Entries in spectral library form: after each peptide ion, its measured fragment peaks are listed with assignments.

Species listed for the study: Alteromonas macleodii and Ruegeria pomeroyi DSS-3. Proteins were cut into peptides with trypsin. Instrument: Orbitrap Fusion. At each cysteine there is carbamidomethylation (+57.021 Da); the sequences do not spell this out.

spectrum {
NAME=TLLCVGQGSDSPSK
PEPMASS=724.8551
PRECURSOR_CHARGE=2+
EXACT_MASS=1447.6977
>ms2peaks
175.119;4
187.144;100 = a2
215.139;93 = b2
232.111;16 = internal-CV-CO
234.145;7 = y2
246.127;7 = internal-LC-CO
257.095;5
260.106;8 = internal-CV
274.122;29 = internal-LC
282.181;7
310.212;5 = b3-H2O
313.186;6 = y3-H2O
328.223;19 = b3
331.197;37 = y3
345.249;5
354.139;7
373.190;4 = internal-LCV
383.229;4
397.244;11
418.229;33 = y4
456.227;4
488.253;8 = b4
533.257;6 = y5
561.247;4 = y11^2
620.288;7 = y6
677.309;32 = y7
749.343;5
750.344;7
788.344;8 = y8-NH3
805.367;7 = y8
844.379;5 = y9-H2O
845.369;6 = y9-NH3
848.411;4
849.413;5
862.389;97 = y9
961.458;53 = y10
963.484;5
1104.466;7 = y11-NH3
1121.488;52 = y11
1234.572;30 = y12
}
Reliability: very high

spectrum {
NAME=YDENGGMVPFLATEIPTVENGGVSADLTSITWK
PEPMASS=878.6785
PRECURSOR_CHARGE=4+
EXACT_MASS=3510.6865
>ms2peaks
159.092;15 = imm. W
171.112;14 = internal-PT-CO
181.097;28 = internal-PT-H2O
199.107;23 = internal-PT
217.133;21 = internal-PF-CO
231.097;19 = internal-TE
245.128;30 = internal-PF
268.165;15
274.103;21 = internal-SAD
279.097;15 = b2
280.165;24
284.125;14
333.192;36 = y2
358.211;27 = internal-PFL
427.219;32 = internal-PTVE
429.252;18 = internal-PFLA
434.240;63 = y3
512.287;32
634.355;40 = y5
641.331;27
659.340;25 = y13-NH3^2
735.403;57 = y6
750.240;15 = b7-NH3
754.395;22
767.265;20 = b7
772.417;17
848.489;22 = y7
849.312;40 = b8-NH3
866.330;48 = b8
929.474;20
937.978;41 = y18^2
963.518;50 = y8
1034.549;36 = y9
1100.554;26 = y21-H2O^2
1110.454;44 = b10
1121.582;100 = y10
1223.545;14 = b11
1334.695;23 = y13
1448.733;20 = y14
1577.810;15
}
Reliability: very high

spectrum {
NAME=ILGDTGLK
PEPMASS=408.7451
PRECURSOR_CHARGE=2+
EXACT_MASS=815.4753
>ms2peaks
159.076;3 = internal-TG
169.133;3
171.113;3 = internal-LG
171.149;4
175.119;5
181.061;3
197.128;3
199.180;70 = a2
216.098;5
218.150;3
227.175;11 = b2
250.118;9
256.092;5 = internal-GDT-H2O
260.197;13 = y2
271.176;3
272.160;5 = internal-TGL
274.101;5 = internal-GDT
286.139;4 = internal-LGD
287.099;3
313.114;17
317.218;18 = y3
331.125;15 = internal-GDTG
342.166;3
345.224;4
398.203;7
416.214;13
418.266;62 = y4
426.198;7
444.209;17
444.292;3
529.298;5 = a6
533.293;6 = y5
541.346;17
557.293;4 = b6
572.302;5 = y6-H2O
590.314;100 = y6
682.319;4
685.387;3 = y7-H2O
703.397;65 = y7
810.413;4
}
Reliability: very high